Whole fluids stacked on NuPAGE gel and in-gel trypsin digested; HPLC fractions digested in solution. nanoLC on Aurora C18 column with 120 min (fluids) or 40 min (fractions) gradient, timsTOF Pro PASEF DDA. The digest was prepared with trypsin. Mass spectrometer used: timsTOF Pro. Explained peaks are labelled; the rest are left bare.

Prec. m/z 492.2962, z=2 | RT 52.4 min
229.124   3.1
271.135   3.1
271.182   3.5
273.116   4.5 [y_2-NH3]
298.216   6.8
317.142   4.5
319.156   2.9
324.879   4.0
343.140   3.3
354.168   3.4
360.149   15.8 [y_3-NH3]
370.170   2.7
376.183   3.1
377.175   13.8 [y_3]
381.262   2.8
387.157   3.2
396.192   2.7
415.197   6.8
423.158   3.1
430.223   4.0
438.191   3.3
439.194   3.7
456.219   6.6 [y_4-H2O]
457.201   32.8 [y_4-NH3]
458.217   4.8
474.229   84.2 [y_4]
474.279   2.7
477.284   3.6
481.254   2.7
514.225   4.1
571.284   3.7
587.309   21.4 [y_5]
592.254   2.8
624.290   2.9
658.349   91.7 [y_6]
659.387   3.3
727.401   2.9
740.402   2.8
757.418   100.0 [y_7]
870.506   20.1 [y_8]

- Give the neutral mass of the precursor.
  It comes to 982.578 Da, via (m/z − 1.00728) × 2.

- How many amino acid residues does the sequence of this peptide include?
  Residue count: 9.

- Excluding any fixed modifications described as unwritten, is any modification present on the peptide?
  None to report.

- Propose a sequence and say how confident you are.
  {"LLVALPSDR": "secure"}